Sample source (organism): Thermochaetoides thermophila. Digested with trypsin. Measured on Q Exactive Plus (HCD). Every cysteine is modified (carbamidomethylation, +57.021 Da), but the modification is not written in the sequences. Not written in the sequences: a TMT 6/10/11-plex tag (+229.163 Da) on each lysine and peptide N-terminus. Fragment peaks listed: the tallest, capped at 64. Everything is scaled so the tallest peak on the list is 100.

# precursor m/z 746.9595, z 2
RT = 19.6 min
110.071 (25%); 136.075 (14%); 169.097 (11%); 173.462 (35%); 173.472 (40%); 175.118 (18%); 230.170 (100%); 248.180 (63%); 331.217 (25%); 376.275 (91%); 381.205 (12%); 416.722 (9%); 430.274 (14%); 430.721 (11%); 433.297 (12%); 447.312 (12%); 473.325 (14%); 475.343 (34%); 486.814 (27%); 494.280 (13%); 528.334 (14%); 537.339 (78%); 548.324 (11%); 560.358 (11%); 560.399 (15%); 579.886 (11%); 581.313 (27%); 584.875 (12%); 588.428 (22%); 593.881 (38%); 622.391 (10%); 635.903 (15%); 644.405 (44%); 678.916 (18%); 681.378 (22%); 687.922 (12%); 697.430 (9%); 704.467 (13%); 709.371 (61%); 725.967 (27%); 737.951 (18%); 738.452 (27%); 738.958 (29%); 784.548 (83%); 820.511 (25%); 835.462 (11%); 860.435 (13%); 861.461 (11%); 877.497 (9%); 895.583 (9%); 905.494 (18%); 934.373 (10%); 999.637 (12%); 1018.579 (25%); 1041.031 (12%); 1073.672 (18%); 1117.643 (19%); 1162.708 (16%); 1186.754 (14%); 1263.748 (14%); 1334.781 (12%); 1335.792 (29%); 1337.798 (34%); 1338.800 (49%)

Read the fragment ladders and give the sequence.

Precursor record: m/z 746.9595 | charge 2+ | neutral mass 1491.904 Da.

With water plus a proton (19.018) as the starting point, the y ladder from the C-terminus reads:
y1 376.275: +357.257 = K(+229.16)
y2 475.343: +99.068 = V
y3 588.428: +113.085 = L/I
y5 784.548: +196.120 = possibly P + V
y7 999.637: +215.089 = possibly N + T, or Q + S
y8 1162.708: +163.071 = Y
Delta (MH+ - last y): 330.20 = T with the terminal +229.16

The b-ion series, read from the N-terminus, with a start of 1.007 (one proton):
b1 331.217: +330.210 = T with the terminal +229.16
b2 494.280: +163.063 = Y
b3 581.313: +87.033 = S
b4 709.371: +128.058 = Q
b6 905.494: +196.123 = possibly P + V
b7 1018.579: +113.085 = L/I
b8 1117.643: +99.064 = V
Taking water and the last b ion from MH+ leaves 357.26 = K(+229.16)

Putting the steps together: TYSQ{196.123}LVK. This is not a full sequence. I and L are not distinguished.

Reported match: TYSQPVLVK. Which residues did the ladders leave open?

196.123: PV, 196.121 by calculation
Peptide mass: 1491.907 Da (calculated).

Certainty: 0.99
Peak labels: 230.170 is whole tag, 376.275 is y1, 784.548 is y5, 709.371 is b4, 475.343 is y2, 738.958 is p-NH3++ M+1, 738.452 is p-NH3++, 581.313 is b3, 1018.579 is b7, 331.217 is b1, 588.428 is y3, 681.378 is a4, 1117.643 is b8, 905.494 is b6, 737.951 is p-H2O++, 1162.708 is y8, 136.075 is Imm-Y, 494.280 is b2, 999.637 is y7, 877.497 is a6, 895.583 is y6-NH3